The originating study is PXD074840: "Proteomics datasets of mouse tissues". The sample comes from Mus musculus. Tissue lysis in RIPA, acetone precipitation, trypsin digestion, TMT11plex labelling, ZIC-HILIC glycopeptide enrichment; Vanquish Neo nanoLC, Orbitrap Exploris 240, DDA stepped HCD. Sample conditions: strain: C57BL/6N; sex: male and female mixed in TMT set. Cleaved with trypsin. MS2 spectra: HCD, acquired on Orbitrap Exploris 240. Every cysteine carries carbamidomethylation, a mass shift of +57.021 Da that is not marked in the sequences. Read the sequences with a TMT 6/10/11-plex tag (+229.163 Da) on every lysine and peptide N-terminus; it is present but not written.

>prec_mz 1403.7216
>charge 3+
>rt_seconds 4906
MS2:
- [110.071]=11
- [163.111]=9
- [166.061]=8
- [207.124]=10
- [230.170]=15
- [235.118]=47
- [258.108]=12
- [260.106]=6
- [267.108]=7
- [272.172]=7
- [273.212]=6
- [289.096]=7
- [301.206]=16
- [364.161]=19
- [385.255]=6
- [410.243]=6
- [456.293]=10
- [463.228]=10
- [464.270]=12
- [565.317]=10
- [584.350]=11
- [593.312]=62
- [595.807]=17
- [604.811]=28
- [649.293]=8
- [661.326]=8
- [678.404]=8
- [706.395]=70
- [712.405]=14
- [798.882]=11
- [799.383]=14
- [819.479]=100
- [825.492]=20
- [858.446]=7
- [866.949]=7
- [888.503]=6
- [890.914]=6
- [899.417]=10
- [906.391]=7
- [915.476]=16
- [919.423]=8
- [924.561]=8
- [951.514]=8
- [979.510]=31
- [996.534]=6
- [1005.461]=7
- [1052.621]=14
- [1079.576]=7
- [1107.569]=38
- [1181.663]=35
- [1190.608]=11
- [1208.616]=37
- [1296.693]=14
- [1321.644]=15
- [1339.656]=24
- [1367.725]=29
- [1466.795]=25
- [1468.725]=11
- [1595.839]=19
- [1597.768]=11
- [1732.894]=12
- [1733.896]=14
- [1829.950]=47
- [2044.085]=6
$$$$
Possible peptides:
- AYEIICQTMQENSGLVVTLPHEVADEQVLQQALRP [near certain]
Molecular formula: C180[13C]4H299N48[15N]O59S2 | Calculated mass: 4208.1449 Da | Intensity explained: 84% | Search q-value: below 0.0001 | Protein's organism: Mus musculus | Stretches of unproven order: Q10-V17, T18-L19, R34-P35
Ions assigned: 819.479 b_5 | 706.395 b_4 | 593.312 b_3 | 235.118 internal PH | 1829.950 y_16 | 1107.569 b_7 | 1208.616 b_8 | 1181.663 y_10 | 979.510 b_6 | 1367.725 y_12 | 1466.795 y_13 | 1339.656 b_9 | 825.492 y_7 | 364.161 internal PHE | 1595.839 y_14 | 915.476 y_16^2+ | 301.206 b_1 | 230.170 tag ion | 1321.644 b_9-H2O | 1733.896 y_15 isotope | 1296.693 y_11 | 1052.621 y_9 | 712.405 y_6 | 1732.894 y_15 | 464.270 b_2 | 258.108 internal QE | 1190.608 b_8-H2O | 110.071 immonium H | 584.350 y_5 | 565.317 a_3 | 207.124 internal PH-CO | 463.228 internal PHEV | 456.293 y_4 | 678.404 a_4 | 951.514 a_6 | 649.293 internal PHEVAD | 924.561 y_8 | 267.108 internal HE | 289.096 internal CQ | 866.949 y_15^2+ | 1079.576 a_7 | 272.172 y_2 | 858.446 y_15-NH3^2+ | 273.212 a_1 | 2044.085 y_18 | 260.106 internal MQ | 385.255 y_3